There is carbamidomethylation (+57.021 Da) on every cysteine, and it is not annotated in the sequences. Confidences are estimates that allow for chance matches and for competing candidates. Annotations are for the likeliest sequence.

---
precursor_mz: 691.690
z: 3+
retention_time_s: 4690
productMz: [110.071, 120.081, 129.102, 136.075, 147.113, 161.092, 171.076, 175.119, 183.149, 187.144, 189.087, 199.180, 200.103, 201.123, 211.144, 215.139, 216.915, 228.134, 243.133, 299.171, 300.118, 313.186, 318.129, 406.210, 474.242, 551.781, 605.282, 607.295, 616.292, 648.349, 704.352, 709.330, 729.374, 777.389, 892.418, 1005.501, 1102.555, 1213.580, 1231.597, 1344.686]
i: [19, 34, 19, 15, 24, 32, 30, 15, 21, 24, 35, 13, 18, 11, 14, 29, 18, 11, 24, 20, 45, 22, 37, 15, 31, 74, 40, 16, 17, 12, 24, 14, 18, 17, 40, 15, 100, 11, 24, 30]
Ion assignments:
129.10	y1-H2O
147.11	y1
161.09	a2
171.08	b2-H2O
183.15	internal PL-CO
189.09	b2
200.10	internal QA
211.14	internal PL
215.14	internal IE-CO
228.13	internal VQ
243.13	internal IE
299.17	internal VQA
300.12	b3-H2O
313.19	internal QAI
318.13	b3
406.21	y3
551.78	y8++
607.30	y9-H2O++
616.29	b6
648.35	y4
729.37	b7
777.39	y5
892.42	y6
1005.50	y7
1102.56	y8
1213.58	y9-H2O
1231.60	y9
1344.69	y10
Rank 1: TSEVQAIIEPLDEK(+114.04)CVK
Conf.: 0.99
Alternatives: nothing close
Modified residues: a diglycine remnant of ubiquitin on K14 | Calculated monoisotopic mass: 2072.0460 Da | Bonds covered: 12 of 16 | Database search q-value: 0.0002 | Protein match: Ferric reductase, NADH/NADPH oxidase and related proteins (A0A0F7SJ62) | Location: 324-340 | Organism: Phaffia rhodozyma | Precursor neutral mass: 2072.048 Da

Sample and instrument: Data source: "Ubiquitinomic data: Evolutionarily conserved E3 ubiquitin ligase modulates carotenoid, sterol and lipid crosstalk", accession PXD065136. Taxonomy: Phaffia rhodozyma. Proteins were digested with trypsin. Instrument: Q Exactive HF-X; fragmentation: HCD.